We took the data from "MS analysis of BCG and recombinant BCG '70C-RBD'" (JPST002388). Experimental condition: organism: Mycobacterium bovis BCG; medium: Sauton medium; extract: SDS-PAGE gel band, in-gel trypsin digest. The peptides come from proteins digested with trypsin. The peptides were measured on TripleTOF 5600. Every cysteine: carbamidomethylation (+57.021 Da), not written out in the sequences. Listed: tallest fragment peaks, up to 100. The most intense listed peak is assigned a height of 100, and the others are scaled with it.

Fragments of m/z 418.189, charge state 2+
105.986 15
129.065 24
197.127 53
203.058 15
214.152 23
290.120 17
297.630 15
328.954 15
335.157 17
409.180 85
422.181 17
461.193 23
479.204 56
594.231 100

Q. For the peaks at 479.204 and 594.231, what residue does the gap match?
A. The spacing comes out at 115.027. That corresponds to aspartate (D), residue mass 115.027.

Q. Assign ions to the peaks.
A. 594.231 [y5], 409.180 [precursor-H2O++], 479.204 [y4], 214.152 [a2], 461.193 [y4-H2O], 422.181 [y3]

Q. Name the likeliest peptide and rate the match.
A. QIDGSCR
Match confidence: secure